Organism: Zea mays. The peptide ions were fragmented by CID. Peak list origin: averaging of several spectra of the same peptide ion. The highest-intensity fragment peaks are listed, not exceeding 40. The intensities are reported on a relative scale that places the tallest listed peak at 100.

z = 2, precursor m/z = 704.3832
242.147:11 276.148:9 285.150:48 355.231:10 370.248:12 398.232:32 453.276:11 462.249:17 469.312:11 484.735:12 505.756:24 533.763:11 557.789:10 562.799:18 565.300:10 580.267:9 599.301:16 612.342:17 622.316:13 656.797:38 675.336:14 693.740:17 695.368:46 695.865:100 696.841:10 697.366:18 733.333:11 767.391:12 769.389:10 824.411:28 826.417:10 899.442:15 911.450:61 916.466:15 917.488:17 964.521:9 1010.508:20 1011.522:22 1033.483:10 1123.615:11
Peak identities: [(276.15, "y2 +EK"), (462.25, "y4 +VS"), (599.30, "y5 +H"), (767.39, "y7 +PA"), (824.41, "y8 +G"), (911.45, "y9 +S"), (1010.51, "y10 +V"), (505.76, "y10²⁺"), (285.15, "b3 +QGV"), (398.23, "b4 +L"), (557.79, "b12-H2O²⁺"), (622.32, "b13-H2O²⁺"), (695.37, "prec-H2O²⁺"), (695.87, "prec-NH3²⁺"), (1011.52, "y10+i")]
ID: QGVLVSGPAHVSEK (prob. 99%)
Theoretical neutral mass: 1406.7518 Da; Explained intensity: 58%; Residues whose order the peaks leave open: Q1-V3, P8-A9, V11-S12, E13-K14